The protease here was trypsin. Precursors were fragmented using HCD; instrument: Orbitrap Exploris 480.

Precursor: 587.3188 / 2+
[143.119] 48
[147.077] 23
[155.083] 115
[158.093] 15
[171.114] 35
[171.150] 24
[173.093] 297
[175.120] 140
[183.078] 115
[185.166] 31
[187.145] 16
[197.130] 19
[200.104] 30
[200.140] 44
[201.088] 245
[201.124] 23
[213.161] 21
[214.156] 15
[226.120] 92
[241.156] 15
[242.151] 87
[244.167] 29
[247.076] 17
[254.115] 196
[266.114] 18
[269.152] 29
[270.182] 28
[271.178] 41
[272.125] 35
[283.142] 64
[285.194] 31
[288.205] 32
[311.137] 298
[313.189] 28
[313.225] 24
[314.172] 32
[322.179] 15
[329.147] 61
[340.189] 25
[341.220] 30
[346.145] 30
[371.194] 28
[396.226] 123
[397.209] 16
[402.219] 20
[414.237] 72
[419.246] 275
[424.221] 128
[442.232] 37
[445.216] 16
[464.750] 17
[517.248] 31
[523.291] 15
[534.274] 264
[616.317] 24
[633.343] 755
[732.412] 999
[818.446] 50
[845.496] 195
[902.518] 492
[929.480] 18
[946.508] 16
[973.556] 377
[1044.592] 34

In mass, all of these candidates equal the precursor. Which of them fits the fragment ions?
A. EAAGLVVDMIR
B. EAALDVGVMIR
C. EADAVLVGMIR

EAAGLVVDMIR, option A.

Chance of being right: 0.99
Fragment assignments: {"143.12": "internal-GL-CO", "158.09": "y1-NH3", "171.11": "internal-GL", "173.09": "a2", "175.12": "y1", "183.08": "b2-H2O", "185.17": "internal-LV-CO", "200.10": "internal-AAG", "201.09": "b2", "213.16": "internal-LV", "242.15": "internal-AGL", "247.08": "internal-DM", "254.12": "b3-H2O", "270.18": "internal-GLV", "271.18": "y2-NH3", "272.13": "b3", "288.21": "y2", "311.14": "b4-H2O", "313.19": "internal-AAGL", "314.17": "internal-VVD", "329.15": "b4", "341.22": "internal-AGLV", "346.15": "internal-VDM", "402.22": "y3-NH3", "414.24": "a5", "419.25": "y3", "424.22": "b5-H2O", "442.23": "b5", "445.22": "internal-VVDM", "517.25": "y4-NH3", "523.29": "b6-H2O", "534.27": "y4", "616.32": "y5-NH3", "633.34": "y5", "732.41": "y6", "845.50": "y7", "902.52": "y8", "973.56": "y9", "1044.59": "y10"}